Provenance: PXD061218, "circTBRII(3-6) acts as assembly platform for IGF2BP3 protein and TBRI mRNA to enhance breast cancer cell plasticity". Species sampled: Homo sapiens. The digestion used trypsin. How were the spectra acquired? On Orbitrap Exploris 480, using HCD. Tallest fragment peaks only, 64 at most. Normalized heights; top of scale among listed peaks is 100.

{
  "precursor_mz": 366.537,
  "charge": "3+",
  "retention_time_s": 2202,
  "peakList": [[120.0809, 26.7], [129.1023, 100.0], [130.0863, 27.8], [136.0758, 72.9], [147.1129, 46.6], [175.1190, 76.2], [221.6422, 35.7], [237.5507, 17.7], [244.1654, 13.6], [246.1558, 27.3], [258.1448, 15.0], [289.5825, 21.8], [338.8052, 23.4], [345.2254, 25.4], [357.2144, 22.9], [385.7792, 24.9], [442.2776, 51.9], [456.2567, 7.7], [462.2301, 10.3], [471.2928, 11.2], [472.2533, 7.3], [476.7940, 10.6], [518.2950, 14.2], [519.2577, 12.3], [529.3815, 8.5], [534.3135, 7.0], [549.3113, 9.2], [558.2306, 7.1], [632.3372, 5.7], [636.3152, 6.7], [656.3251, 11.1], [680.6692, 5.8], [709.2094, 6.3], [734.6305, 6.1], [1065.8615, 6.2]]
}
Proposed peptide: KVEPSDPVAR (prob. 99%)
Modifications: none
Theoretical neutral mass: 1096.5877 Da
Cleavages seen: 5 of 9
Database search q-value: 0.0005
Protein match: Transcription termination factor 2 (TTF2, Q9UNY4)
Location: 404-413
Organism: Homo sapiens
Order not shown by the fragments: K1-E3, P4-D6
Annotated peaks: 175.1190 [y1] | 221.6422 [y4²⁺] | 246.1558 [y2] | 345.2254 [y3] | 357.2144 [b3] | 442.2776 [y4] | 656.3251 [b6]